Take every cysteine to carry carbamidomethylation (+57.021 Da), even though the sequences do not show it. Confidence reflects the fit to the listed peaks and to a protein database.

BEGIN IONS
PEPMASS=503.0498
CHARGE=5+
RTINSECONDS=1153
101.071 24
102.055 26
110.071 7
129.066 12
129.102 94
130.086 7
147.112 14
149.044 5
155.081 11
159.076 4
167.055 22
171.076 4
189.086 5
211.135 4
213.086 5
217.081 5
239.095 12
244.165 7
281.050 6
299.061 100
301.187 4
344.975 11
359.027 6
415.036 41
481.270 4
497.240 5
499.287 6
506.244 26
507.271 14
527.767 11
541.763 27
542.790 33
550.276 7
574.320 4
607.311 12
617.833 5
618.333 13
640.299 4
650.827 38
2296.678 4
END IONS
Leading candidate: KEKEHASGSGAQSEAAGRTEPTGPK via the M+1 peak
Assignment confidence: 90%
Modified residues: none | Elemental formula: C102H168N34O40 | Matched intensity: 54% | Protein: Nuclear mitotic apparatus protein 1 (NUMA1, Q14980) | Protein positions: 1097-1121 | Protein's organism: Homo sapiens | Neutral mass: 2510.213 Da (M+1 peak)
Peaks accounted for: 129.102: y1-H2O | 650.827: y13++ | 542.790: y11++ | 541.763: b11++ | 506.244: b10++ | 102.055: imm. E | 101.071: imm. Q | 507.271: y10++ | 147.112: y1 | 607.311: y12++ | 244.165: y2 | 130.086: y1-NH3 | 110.071: imm. H | 499.287: y5 | 497.240: b10-H2O++ | 301.187: y3 | 640.299: b13-H2O++

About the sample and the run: The origin of the sample is Homo sapiens. Experimental condition: method: strong cation exchange fractionation; extract: strong cation exchange peptide fraction; fraction: SCX fraction 5. Proteins were cut into peptides with trypsin. The peptide ions were fragmented by HCD.